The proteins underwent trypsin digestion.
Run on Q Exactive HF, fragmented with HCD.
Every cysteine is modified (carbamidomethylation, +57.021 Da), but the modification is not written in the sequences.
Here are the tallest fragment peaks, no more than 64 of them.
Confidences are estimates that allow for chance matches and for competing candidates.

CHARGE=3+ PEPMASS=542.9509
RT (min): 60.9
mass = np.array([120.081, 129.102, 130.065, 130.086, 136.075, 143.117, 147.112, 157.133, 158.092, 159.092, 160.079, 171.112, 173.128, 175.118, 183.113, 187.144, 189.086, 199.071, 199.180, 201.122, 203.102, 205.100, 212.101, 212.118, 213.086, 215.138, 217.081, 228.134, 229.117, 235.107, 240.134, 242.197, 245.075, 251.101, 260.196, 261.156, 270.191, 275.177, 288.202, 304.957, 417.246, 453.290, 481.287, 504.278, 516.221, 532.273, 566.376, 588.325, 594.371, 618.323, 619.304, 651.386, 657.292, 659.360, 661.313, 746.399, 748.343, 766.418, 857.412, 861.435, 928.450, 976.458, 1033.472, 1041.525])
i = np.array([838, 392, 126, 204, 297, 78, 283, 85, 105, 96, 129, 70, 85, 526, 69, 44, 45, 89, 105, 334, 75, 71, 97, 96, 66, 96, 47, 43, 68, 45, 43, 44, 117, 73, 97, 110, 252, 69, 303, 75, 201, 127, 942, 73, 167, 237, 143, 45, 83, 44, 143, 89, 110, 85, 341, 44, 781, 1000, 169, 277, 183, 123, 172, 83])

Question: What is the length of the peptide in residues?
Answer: Residue count: 14.

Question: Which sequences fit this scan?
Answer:
#1 RLPNIGDLSEDEIR [very strong]

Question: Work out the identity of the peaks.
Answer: 175.118 [y1]; 288.202 [y2]; 417.246 [y3]; 532.273 [y4]; 661.313 [y5]; 748.343 [y6]; 861.435 [y7]; 976.458 [y8]; 1033.472 [y9]; 270.191 [b2]; 481.287 [b4]; 594.371 [b5]; 651.386 [b6]; 766.418 [b7]; 158.092 [y1-NH3]; 242.197 [a2]; 453.290 [a4]; 566.376 [a5]; 143.117 [IG-CO internal]; 171.112 [IG internal]; 173.128 [LS-CO internal]; 183.113 [LS-H2O internal]; 189.086 [SE-CO internal]; 199.071 [SE-H2O internal]; 201.122 [LS internal]; 212.101 [PN internal]; 217.081 [SE internal]; 228.134 [NI internal]; 229.117 [DL internal]; 245.075 [ED internal]
Likely also present: MTENLLASLSEHER/3 at m/z 543.93, with 657.292 [y5]; 857.412 [y7]; 928.450 [y8]; 1041.525 [y9]